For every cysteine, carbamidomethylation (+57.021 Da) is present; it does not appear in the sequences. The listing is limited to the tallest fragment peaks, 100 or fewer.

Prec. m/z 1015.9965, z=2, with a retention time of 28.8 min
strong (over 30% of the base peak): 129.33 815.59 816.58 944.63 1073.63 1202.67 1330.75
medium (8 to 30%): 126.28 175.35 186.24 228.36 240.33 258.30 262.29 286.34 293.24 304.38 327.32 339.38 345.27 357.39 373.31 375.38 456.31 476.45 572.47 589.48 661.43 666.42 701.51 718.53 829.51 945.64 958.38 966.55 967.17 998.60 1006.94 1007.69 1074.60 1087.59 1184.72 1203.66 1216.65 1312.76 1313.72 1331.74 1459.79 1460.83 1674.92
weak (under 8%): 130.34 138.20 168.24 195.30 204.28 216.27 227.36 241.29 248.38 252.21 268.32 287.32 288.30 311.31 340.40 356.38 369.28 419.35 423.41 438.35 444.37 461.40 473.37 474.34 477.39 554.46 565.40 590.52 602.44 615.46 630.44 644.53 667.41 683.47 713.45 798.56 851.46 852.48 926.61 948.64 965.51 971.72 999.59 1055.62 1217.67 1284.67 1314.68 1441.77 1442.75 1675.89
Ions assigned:
mz,ion
175.35,y1 +R
262.29,y2 +S
375.38,y3 +L
476.45,y4 +T
589.48,y5 +I
718.53,y6 +E
815.59,y7 +P
944.63,y8 +E
1073.63,y9 +E
1202.67,y10 +E
1330.75,y11 +Q
1459.79,y12 +E
1674.92,y14 +SQ
966.55,y16^2 +KE
228.36,b2 +VK
444.37,b4 +ES
701.51,b6 +QE
829.51,b7 +Q
1087.59,b9 +EE
1216.65,b10 +E
1313.72,b11 +P
798.56,y7-17
926.61,y8-18
1055.62,y9-18
1184.72,y10-18
1312.76,y11-18
1441.77,y12-18
339.38,b3-18
554.46,b5-18
683.47,b6-18
357.39,b3 or y3-18
572.47,b5 or y5-17
1006.94,prec-18^2
477.39,y4 13C
590.52,y5 13C
816.58,y7 13C
945.64,y8 13C
1074.60,y9 13C
1203.66,y10 13C
1217.67,b10 13C
1314.68,b11 13C
1331.74,y11 13C
1460.83,y12 13C
1675.89,y14 13C
Putative IDs:
* VKESQEQEEEPEITLSR 99%
Calculated mass: 2029.9804 Da; Explained intensity: 59%; Bonds covered: 16 of 16; Neutral mass: 2029.978 Da

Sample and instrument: The sample analysed here came from Exaiptasia diaphana. enzyme=trypsin. Acquired on Orbitrap Fusion Lumos with HCD. Fragment masses are of low resolution, good to about 0.5 m/z.